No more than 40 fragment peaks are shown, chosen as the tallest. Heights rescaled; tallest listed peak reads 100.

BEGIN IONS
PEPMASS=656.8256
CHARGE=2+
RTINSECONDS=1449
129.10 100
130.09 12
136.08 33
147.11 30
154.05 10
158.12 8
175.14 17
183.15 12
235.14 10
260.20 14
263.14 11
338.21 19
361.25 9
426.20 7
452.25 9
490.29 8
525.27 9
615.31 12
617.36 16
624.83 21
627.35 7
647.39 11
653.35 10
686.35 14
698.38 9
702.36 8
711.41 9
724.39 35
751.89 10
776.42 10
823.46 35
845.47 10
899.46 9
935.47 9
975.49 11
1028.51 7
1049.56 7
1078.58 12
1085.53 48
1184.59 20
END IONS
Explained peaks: 147.11: y1 +K, 260.20: y2 +L, 361.25: y3 +T, 490.29: y4 +E, 653.35: y5 +Y, 724.39: y6 +A, 823.46: y7 +V, 129.10: y1-H2O, 130.09: y1-NH3, 1049.56: y9-NH3, 136.08: immonium Y
Possible identities:
1. [Formyl]-SMDKVAYETLK - 90%
Calculated mass: 1311.6381 Da | Precursor error: -1.1 ppm | Bond coverage: 7 of 10 | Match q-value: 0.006 | Protein match: Lipid/polyisoprenoid-binding YceI-like domain-containing protein (Fjoh_1780, A5FJ04) | Residues: 91-101 | Measured neutral mass: 1311.637 Da | Order not fixed by the main ion series: S1-K4

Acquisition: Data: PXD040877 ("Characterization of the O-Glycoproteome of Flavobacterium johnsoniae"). Source species: Flavobacterium johnsoniae UW101. Recorded for this sample: strain: UW101; extract: SDS-PAGE gel bands, trypsin digest. Cleaved with trypsin. Acquisition was done on Orbitrap Fusion Lumos.